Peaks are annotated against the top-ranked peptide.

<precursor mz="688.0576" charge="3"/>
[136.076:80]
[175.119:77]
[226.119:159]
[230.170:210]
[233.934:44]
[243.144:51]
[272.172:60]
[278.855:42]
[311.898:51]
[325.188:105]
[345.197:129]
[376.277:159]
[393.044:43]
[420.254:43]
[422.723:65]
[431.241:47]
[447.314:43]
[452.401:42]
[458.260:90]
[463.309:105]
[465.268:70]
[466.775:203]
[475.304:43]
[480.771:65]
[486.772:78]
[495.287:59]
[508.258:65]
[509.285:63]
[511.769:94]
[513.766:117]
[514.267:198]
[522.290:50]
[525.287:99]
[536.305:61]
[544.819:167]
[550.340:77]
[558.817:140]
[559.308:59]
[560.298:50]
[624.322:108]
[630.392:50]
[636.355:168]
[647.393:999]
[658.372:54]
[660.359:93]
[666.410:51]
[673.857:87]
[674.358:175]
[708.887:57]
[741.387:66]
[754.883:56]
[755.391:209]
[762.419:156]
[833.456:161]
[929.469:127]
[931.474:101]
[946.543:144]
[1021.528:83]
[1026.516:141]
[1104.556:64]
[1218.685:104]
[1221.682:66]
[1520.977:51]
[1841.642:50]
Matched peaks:
mz,ion
376.277,y1 +K(tmt)
463.309,y2 +S
550.340,y3 +S
647.393,y4 +P
762.419,y5 +D
833.456,y6 +A
946.543,y7 +I
636.355,b3 +DYK(tmt)
431.241,b5^2 +PQ
480.771,b6^2 +V
509.285,b7^2 +G
558.817,b8^2 +V
422.723,b5-17^2
325.188,internal PQV
136.076,imm Y
230.170,tag ion
Possible sequences:
#1 DYK(tmt)PQVGVIADPSSK(tmt) (confidence 99%)
Precursor error: -0.1 ppm
Protein: Collagen type XII alpha 1 chain (COL12A1, A0ABI7XGY5)
Species: Felis catus
Precursor neutral mass: 2061.151 Da

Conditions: Source species: Felis catus. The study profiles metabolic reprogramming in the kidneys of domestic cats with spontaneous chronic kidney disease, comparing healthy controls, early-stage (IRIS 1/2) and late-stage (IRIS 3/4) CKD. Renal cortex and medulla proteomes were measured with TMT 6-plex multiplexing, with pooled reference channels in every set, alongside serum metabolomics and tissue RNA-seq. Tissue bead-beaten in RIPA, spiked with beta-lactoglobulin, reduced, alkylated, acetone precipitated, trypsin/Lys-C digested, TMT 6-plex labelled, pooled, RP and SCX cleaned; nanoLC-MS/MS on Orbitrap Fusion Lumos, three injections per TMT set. Recorded for this sample: material: kidney medulla. The protein sample was treated with trypsin for digestion. The peptides were measured on Orbitrap Fusion Lumos.